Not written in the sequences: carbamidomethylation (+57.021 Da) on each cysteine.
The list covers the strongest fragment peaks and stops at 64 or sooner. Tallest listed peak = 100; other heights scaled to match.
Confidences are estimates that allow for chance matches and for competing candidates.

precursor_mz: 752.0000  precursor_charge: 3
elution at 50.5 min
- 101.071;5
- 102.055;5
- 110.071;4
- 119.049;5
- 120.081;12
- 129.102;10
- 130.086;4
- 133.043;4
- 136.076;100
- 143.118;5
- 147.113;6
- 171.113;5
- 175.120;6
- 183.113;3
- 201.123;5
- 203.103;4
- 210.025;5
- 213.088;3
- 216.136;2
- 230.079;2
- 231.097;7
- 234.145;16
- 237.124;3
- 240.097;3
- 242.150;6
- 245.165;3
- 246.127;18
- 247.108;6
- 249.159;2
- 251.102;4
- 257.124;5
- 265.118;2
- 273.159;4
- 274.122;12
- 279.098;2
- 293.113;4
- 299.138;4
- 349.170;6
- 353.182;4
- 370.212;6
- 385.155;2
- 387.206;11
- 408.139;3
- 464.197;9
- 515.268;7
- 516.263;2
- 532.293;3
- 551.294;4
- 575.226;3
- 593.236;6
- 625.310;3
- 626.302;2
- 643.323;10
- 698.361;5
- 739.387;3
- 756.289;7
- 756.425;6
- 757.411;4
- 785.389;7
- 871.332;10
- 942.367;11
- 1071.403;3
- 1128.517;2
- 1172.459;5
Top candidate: CLLQQLYYTEADYEDDSK (0.99)
Monoisotopic mass: 2252.9783 Da
Error: -0.1 ppm
Bond coverage: 13 of 17
Organism: Homo sapiens
Order not fixed by the main ion series: C1-L2, L6-Y8, D12-Y13
Interpreted peaks: [(101.071, "imm Q"), (102.055, "imm E"), (129.102, "y1-H2O"), (130.086, "y1-NH3"), (133.043, "a1"), (136.076, "imm Y"), (147.113, "y1"), (203.103, "TE-CO internal"), (213.088, "TE-H2O internal"), (216.136, "y2-H2O"), (231.097, "TE internal"), (234.145, "y2"), (237.124, "YT-CO internal"), (242.150, "LQ internal"), (246.127, "a2"), (247.108, "YT-H2O internal"), (251.102, "DY-CO internal"), (257.124, "QQ internal"), (265.118, "YT internal"), (274.122, "b2"), (279.098, "DY internal"), (293.113, "YE internal"), (349.170, "y3"), (387.206, "b3"), (408.139, "DYE internal"), (464.197, "y4"), (515.268, "b4"), (575.226, "y5-H2O"), (593.236, "y5"), (625.310, "b5-H2O"), (626.302, "b5-NH3"), (643.323, "b5"), (739.387, "b6-NH3"), (871.332, "y7"), (942.367, "y8"), (1071.403, "y9"), (1172.459, "y10")]

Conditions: The material is from Homo sapiens. Sample details: material: ejaculated spermatozoa. The digestion used trypsin. Precursors were fragmented using HCD.